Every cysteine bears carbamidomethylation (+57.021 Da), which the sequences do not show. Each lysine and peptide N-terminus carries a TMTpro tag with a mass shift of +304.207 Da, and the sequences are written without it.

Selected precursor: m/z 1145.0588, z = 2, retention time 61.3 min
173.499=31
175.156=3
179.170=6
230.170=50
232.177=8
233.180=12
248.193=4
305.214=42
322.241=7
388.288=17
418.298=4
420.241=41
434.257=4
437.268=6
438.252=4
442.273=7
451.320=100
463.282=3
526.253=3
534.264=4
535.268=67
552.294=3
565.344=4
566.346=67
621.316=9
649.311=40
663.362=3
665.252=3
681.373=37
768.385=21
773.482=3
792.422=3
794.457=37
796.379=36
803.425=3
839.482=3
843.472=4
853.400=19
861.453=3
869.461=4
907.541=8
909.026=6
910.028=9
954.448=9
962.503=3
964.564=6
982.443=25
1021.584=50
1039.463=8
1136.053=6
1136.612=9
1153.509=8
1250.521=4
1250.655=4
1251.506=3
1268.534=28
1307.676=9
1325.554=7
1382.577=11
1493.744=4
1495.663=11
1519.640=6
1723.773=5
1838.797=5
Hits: {"DDNFGEGNDGGILDDK": "99%"}
PTMs: only the fixed ones
Formula: C84[13C]14H151N21[15N]4O37
Intensity explained: 76%
Backbone bonds with an ion: 15 of 15
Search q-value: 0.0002
Organism: Rattus norvegicus
Measured neutral mass: 2288.103 Da
What each peak is:
305.214	whole tag
420.241	b1
451.320	y1
535.268	b2
566.346	y2
621.316	a3
649.311	b3
663.362	y3-H2O
681.373	y3
768.385	a4
794.457	y4
796.379	b4
853.400	b5
907.541	y5
954.448	a6
964.564	y6
982.443	b6
1021.584	y7
1039.463	b7
1136.053	parent-H2O^2+
1136.612	y8
1153.509	b8
1250.521	b9-H2O
1250.655	y9
1251.506	b9-NH3
1268.534	b9
1307.676	y10
1325.554	b10
1382.577	b11
1493.744	y12
1495.663	b12
1723.773	b14
1838.797	b15

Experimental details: Sample: Rattus norvegicus. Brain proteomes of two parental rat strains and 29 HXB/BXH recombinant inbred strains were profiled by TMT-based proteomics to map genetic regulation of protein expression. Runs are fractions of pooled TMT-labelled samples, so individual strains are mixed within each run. Sample details: material: whole brain. Proteins were digested with trypsin. The peptide ions were fragmented by HCD; the mass spectrometer was Orbitrap Fusion.